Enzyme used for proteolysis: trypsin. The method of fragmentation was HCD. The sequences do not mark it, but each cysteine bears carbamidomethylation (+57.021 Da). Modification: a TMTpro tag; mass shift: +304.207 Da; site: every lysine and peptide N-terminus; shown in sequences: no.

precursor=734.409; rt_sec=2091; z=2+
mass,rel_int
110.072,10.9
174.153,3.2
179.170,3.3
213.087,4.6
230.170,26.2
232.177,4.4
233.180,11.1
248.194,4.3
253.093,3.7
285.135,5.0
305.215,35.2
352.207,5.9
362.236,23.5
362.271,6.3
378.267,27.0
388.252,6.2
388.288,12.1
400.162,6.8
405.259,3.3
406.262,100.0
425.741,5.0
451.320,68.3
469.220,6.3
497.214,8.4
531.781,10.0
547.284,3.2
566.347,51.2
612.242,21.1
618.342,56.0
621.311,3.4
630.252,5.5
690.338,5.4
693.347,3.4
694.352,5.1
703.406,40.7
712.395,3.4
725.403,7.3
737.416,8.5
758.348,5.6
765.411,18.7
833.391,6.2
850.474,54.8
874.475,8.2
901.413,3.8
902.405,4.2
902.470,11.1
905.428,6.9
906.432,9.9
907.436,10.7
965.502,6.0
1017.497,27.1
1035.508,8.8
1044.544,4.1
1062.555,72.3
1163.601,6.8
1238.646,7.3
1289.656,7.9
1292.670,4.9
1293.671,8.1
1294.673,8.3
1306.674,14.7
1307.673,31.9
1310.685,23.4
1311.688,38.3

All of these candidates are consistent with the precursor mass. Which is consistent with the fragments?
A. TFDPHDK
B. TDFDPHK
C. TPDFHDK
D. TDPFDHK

C - TPDFHDK. Ion matches (b and y): 9 for A, 5 for B, 13 for C and 10 for D.

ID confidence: 99%
Interpreted peaks: 451.320 is y1 +K, 566.347 is y2 +D, 703.406 is y3 +H, 850.474 is y4 +F, 425.741 is y4^2, 965.502 is y5 +D, 1062.555 is y6 +P, 531.781 is y6^2, 406.262 is b1 +T, 618.342 is b3 +PD, 765.411 is b4 +F, 902.470 is b5 +H, 1017.497 is b6 +D, 1044.544 is y6-H2O, 378.267 is a1, 737.416 is a4, 874.475 is a5, 725.403 is precursor-H2O^2, 213.087 is int(PD), 253.093 is int(HD), 285.135 is int(FH), 400.162 is int(DFH), 497.214 is int(PDFH), 612.242 is int(PDFHD), 110.072 is imm. H, 305.215 is cleaved tag